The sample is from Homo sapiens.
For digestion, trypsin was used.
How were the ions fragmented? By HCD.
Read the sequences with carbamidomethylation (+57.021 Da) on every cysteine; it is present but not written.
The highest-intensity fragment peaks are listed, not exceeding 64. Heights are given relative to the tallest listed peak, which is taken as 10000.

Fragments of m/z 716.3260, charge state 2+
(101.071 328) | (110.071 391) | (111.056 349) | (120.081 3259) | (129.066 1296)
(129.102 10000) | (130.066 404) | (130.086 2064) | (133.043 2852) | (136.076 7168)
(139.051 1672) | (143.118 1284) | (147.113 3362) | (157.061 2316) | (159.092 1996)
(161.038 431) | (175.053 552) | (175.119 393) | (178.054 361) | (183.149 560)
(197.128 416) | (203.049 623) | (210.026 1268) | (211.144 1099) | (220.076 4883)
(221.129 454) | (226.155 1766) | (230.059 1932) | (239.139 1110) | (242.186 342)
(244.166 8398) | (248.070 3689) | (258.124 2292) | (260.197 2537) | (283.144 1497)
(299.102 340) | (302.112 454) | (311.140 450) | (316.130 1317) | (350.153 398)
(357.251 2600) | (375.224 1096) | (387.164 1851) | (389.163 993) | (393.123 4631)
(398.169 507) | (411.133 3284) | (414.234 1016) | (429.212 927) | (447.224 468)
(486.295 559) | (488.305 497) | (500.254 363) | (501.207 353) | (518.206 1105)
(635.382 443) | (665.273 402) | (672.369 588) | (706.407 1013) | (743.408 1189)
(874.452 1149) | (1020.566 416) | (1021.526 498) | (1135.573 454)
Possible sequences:
- CSYFMAWELPK [0.99]
Mods: only the fixed ones
Formula: C67H94N14O17S2
Precursor mass error: +0.8 ppm
Observed mass: 1430.637 Da
Residues whose order the peaks leave open: C1-S2
Peaks accounted for:
| m/z | ion |
|---|---|
| 129.102 | y1-H2O |
| 244.166 | y2 |
| 136.076 | Imm-Y |
| 220.076 | a2 |
| 393.123 | b3-H2O |
| 248.070 | b2 |
| 147.113 | y1 |
| 411.133 | b3 |
| 120.081 | Imm-F |
| 133.043 | a1 |
| 357.251 | y3 |
| 258.124 | internal AW |
| 130.086 | y1-NH3 |
| 159.092 | Imm-W |
| 230.059 | b2-H2O |
| 226.155 | y2-H2O |
| 283.144 | internal YF-CO |
| 316.130 | internal WE |
| 743.408 | y6 |
| 874.452 | y7 |
| 518.206 | internal MAWE |
| 211.144 | internal LP |
| 389.163 | internal MAW |
| 429.212 | y7-NH3^2+ |
| 672.369 | y5 |
| 183.149 | internal LP-CO |
| 486.295 | y4 |
| 398.169 | internal SYF |
| 1021.526 | y8 |
| 311.140 | internal YF |
| 350.153 | internal FMA |
| 500.254 | internal AWEL |